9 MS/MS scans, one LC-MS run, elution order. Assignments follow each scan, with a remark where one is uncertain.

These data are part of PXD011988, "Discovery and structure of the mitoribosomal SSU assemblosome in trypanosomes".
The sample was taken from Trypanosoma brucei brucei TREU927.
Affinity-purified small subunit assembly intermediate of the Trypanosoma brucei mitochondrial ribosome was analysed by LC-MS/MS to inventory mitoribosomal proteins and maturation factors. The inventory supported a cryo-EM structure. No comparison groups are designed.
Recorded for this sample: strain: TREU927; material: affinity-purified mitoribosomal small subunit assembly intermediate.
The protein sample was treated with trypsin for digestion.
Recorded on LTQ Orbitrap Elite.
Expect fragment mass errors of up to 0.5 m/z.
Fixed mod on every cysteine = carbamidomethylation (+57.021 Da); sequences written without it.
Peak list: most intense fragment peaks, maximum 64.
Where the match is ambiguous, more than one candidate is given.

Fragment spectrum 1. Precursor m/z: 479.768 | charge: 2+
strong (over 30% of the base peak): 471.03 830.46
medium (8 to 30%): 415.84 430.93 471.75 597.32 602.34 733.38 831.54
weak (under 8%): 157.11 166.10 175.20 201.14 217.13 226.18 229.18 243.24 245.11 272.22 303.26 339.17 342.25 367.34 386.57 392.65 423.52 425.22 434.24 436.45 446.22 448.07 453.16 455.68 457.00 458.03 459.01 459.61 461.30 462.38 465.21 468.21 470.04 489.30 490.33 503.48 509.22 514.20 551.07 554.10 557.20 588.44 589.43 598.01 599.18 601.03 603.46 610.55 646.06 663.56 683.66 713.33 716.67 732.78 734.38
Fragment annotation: 175.20 is y_1, 303.26 is y_2, 489.30 is y_3, 602.34 is y_4, 733.38 is y_5, 830.46 is y_6, 415.84 is y_6 2+, 226.18 is b_2, 339.17 is b_3-H2O, 471.03 is prec-H2O 2+, 471.75 is prec-NH3 2+, 490.33 is y_3 isotope, 603.46 is y_4 isotope, 734.38 is y_5 isotope, 831.54 is y_6 isotope
Top candidate: KPMLWQR (90%)

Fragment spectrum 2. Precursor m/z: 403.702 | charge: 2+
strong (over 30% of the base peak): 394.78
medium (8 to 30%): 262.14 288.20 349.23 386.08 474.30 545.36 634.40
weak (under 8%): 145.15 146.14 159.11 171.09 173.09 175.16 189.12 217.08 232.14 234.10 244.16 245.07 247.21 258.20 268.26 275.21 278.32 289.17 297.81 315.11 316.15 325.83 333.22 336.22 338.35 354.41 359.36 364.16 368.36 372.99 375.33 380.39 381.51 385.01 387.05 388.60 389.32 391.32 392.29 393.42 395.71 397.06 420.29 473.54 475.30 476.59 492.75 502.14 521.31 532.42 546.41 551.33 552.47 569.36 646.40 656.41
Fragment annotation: 175.16 is y_1, 262.14 is y_2, 333.22 is y_3, 288.20 is b_2, 474.30 is b_4, 545.36 is b_5, 394.78 is prec-H2O 2+, 475.30 is b_4 isotope, 546.41 is b_5 isotope
Top candidate: RMGEASR (40%)

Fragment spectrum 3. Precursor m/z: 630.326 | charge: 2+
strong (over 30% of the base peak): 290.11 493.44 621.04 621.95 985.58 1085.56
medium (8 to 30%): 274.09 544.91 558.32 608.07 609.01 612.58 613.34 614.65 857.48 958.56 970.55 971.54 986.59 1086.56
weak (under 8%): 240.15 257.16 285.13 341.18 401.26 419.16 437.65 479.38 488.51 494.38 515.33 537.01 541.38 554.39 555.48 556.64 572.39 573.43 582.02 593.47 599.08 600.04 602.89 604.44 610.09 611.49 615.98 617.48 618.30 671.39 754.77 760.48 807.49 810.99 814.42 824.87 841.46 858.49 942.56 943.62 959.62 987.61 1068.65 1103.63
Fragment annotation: no assignments
Top candidate: no confident match

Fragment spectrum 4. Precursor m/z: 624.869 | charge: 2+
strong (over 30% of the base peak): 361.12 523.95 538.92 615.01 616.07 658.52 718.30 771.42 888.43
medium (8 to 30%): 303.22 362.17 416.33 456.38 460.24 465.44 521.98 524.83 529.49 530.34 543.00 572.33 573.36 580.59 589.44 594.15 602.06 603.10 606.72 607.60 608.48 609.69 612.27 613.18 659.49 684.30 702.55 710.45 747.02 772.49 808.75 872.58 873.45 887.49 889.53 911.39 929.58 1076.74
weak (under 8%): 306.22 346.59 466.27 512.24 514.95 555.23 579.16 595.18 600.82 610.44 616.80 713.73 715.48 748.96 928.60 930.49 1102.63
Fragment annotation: 303.22 is y_2, 416.33 is y_3, 529.49 is y_4, 658.52 is y_5, 771.42 is y_6, 872.58 is y_7, 929.58 is y_8, 465.44 is y_8 2+, 1076.74 is y_9, 538.92 is y_9 2+, 589.44 is y_10 2+, 1102.63 is b_10, 460.24 is b_5-H2O, 573.36 is b_6-H2O, 928.60 is b_9-H2O, 616.07 is prec-H2O 2+, 659.49 is y_5 isotope, 772.49 is y_6 isotope, 873.45 is y_7 isotope, 930.49 is y_8 isotope
Top candidate: ATFGTLELIRK (99%)

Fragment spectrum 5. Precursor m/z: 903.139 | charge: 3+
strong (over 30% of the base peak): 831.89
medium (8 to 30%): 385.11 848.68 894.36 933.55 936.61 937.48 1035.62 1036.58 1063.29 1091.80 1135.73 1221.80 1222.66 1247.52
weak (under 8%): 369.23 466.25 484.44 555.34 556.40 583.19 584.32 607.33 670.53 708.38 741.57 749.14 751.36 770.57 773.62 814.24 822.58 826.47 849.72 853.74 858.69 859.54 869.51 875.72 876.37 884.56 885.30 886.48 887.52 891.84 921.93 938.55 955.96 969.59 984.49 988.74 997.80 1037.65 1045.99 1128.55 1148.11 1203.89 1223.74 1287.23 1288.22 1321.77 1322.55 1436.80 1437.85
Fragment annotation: no assignments
Top candidate: unknown

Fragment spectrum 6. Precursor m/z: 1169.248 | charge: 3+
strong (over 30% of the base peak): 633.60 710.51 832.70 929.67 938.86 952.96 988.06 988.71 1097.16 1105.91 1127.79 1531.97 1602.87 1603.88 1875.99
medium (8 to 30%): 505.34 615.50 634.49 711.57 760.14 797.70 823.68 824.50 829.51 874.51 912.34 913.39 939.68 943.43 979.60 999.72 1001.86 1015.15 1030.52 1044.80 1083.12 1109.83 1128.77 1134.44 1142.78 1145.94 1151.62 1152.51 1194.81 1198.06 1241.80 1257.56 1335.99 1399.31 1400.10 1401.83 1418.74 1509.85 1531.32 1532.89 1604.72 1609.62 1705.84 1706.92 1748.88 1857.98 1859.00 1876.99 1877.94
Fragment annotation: no assignments
Top candidate: no confident match

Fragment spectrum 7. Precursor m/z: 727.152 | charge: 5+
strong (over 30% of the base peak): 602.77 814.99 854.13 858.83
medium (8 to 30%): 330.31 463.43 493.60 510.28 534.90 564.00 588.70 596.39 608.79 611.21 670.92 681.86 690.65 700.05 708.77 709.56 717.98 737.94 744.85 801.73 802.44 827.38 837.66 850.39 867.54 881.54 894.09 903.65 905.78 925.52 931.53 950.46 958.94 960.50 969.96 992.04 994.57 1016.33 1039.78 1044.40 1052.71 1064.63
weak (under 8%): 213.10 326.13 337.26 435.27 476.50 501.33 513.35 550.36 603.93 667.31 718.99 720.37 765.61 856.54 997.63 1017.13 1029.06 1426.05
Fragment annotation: no assignments
Top candidate: no reliable match

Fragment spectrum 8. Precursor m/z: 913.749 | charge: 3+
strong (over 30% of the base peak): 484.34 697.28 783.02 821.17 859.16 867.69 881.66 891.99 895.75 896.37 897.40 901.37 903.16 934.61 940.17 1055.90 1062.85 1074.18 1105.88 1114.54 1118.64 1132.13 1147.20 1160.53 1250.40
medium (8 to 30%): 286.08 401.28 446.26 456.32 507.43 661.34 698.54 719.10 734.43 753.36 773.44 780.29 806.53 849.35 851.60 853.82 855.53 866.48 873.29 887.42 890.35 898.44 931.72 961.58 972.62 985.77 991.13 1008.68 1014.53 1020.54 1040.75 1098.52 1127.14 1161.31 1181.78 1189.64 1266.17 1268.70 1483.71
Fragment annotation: no assignments
Top candidate: no reliable match

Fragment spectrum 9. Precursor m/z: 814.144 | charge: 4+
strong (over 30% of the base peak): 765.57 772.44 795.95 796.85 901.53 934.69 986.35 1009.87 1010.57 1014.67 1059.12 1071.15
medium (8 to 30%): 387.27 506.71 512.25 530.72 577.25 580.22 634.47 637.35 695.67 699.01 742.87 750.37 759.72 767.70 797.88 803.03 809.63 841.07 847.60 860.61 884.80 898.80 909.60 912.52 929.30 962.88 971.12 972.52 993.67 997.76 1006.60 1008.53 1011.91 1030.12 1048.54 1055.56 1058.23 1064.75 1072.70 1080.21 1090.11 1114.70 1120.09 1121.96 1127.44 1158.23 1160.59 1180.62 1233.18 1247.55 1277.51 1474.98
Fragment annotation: no assignments
Top candidate: not identified